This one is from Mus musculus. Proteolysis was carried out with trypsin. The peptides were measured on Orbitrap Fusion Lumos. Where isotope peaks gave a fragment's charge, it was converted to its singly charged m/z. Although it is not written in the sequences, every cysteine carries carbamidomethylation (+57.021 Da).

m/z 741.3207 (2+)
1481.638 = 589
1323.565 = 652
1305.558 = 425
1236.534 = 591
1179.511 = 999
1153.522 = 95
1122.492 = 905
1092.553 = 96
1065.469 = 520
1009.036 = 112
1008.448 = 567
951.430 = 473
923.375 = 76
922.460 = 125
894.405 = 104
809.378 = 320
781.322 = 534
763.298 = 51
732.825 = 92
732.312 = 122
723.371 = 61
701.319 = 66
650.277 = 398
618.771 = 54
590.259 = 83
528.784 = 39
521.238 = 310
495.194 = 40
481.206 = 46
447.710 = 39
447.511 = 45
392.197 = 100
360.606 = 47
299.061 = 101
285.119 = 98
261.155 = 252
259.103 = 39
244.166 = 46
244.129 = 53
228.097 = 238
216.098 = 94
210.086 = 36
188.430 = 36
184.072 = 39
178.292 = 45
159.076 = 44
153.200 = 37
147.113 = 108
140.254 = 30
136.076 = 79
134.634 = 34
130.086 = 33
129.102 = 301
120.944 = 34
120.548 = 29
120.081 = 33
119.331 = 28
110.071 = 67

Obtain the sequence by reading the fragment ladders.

The 2+ precursor ion, m/z 741.3207, has neutral mass 1480.627 Da.

Here is the y series, read from the C-terminus and starting from water plus a proton (19.018):
y1 147.113: +128.095 = K
y2 261.155: +114.042 = N
y3 392.197: +131.042 = M
y4 521.238: +129.041 = E
y5 650.277: +129.039 = E
y6 781.322: +131.045 = M
y7 894.405: +113.083 = L/I
y8 951.430: +57.025 = G
y9 1008.448: +57.018 = G
y10 1065.469: +57.021 = G
y11 1122.492: +57.023 = G
y12 1179.511: +57.019 = G
y13 1236.534: +57.023 = G
y14 1323.565: +87.031 = S
Beyond the last y ion, up to the whole peptide (MH+): 158.07 = tentatively A + S, or G + T, order unknown

From the N-terminus, the b series, with one proton (1.007) as its origin:
b2 159.076: +158.069 = tentatively A + S, or G + T, order unknown
b(n) 701.319: +542.243 = an unread stretch

Putting the steps together: {158.069}SGGGGGGLMEEMNK. This is not a full sequence. L = Leu or Ile.

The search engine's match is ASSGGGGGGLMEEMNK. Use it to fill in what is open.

158.069: AS, 158.069 by calculation
Total: 1480.629 Da calculated, 1480.627 Da from the precursor.

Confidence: confident
Explained peaks:
y1: 147.113
y2: 261.155
y3: 392.197
y4: 521.238
y5: 650.277
y6: 781.322
y7: 894.405
y8: 951.430
y9: 1008.448
y10: 1065.469
y11: 1122.492
y12: 1179.511
y12++: 590.259
y13: 1236.534
y13++: 618.771
y14: 1323.565
b2: 159.076
b10: 701.319
y1-H2O: 129.102
y1-NH3: 130.086
y2-NH3: 244.129
y14-H2O: 1305.558
b3-H2O: 228.097
b4-H2O: 285.119
prec-H2O++: 732.312
prec: 1481.638
internal-SGGG: 259.103